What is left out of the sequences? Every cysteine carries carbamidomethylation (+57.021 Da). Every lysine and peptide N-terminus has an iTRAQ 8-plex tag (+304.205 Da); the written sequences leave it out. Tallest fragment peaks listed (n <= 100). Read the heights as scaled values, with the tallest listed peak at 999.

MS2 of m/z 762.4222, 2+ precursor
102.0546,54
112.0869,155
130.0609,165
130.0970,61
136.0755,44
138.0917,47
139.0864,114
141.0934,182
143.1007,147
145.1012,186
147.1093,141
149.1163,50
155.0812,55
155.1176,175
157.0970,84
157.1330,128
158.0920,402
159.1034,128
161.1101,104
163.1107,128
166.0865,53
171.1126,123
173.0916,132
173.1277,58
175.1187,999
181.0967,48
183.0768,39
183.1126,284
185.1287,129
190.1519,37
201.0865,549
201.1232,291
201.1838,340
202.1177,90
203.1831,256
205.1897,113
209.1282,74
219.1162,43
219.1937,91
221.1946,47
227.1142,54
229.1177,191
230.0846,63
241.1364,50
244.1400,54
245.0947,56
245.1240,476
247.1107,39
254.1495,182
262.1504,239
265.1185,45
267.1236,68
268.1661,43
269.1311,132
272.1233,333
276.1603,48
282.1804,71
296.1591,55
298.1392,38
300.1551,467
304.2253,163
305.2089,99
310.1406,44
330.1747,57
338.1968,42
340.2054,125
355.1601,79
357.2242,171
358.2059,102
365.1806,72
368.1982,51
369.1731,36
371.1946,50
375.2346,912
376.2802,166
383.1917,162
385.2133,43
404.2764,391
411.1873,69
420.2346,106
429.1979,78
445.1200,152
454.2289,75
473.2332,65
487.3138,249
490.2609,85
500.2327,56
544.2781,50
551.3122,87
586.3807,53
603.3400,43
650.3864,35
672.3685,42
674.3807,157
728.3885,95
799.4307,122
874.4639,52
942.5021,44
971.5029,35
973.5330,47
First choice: VM(+15.99)VAEALDISR (confidence 0.99)
Modified residues: oxidation on M2 | Molecular formula: C58[13C]7H114N17[15N]O21S | Calculated monoisotopic mass: 1522.8332 Da | Backbone bonds with an ion: 9 of 10 | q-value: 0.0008 | Protein: Succinate--CoA ligase [GDP-forming] subunit beta, mitochondrial (Suclg2, A0A8I6AHY6) | Order not shown by the fragments: A4-E5
Annotated peaks:
175.12: y1
262.15: y2
375.23: y3
490.26: y4
603.34: y5
674.38: y6
874.46: y8
973.53: y9
404.28: b1
551.31: b2
650.39: b3
158.09: y1-NH3
244.14: y2-H2O
245.12: y2-NH3
357.22: y3-H2O
358.21: y3-NH3
473.23: y4-NH3
487.31: b2-CH4SO
586.38: b3-CH4SO
376.28: a1
272.12: int(AEA)
300.16: int(VAE)
371.19: int(VAEA)
385.21: int(AEAL)
429.20: int(EALD)
102.05: imm(E)
112.09: imm(R-NH3)
305.21: whole tag

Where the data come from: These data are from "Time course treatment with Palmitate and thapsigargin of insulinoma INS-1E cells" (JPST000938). Biological source: Rattus rattus. Recorded for this sample: material: INS-1E insulinoma cells; strain: INS-1E. Digestion of the proteins employed trypsin. Setup: LTQ Orbitrap Velos, HCD.